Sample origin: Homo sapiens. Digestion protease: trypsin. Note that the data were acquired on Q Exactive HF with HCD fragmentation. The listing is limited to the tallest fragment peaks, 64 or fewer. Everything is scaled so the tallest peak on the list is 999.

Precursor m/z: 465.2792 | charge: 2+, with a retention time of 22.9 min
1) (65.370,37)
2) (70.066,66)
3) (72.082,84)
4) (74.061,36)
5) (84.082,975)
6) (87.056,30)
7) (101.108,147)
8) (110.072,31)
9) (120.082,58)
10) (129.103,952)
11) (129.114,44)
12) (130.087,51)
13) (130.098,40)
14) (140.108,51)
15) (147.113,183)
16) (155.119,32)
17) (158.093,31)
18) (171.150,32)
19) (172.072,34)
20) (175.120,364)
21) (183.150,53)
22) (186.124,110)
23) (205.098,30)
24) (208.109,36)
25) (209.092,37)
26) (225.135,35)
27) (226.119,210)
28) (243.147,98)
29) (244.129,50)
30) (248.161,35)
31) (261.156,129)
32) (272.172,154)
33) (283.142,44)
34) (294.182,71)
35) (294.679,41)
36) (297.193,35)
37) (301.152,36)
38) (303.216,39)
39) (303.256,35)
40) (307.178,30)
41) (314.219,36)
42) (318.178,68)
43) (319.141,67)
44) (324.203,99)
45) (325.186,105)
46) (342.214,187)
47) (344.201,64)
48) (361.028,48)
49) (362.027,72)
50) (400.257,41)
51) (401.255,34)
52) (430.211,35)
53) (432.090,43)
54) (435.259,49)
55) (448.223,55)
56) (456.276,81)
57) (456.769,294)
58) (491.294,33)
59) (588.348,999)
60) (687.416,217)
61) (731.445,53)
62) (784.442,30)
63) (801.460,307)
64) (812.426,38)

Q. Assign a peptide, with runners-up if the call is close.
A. KNVPTSKR (secure)

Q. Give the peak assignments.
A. y1 at 175.120, y2 at 303.216, y4 at 491.294, y5 at 588.348, y5 2+ at 294.679, y6 at 687.416, y7 at 801.460, b2 at 243.147, b3 at 342.214, y1-NH3 at 158.093, y7-NH3 at 784.442, b2-H2O at 225.135, b2-NH3 at 226.119, b3-H2O at 324.203, b3-NH3 at 325.186, a1 at 101.108, a3 at 314.219, parent-H2O 2+ at 456.276, parent-NH3 2+ at 456.769, P immonium at 70.066, V immonium at 72.082, T immonium at 74.061, K-NH3 immonium at 84.082, N immonium at 87.056, R immonium at 129.114

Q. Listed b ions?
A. b2 and b3.

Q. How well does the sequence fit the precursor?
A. Against the calculated m/z of 465.2800, the error is -1.7 ppm.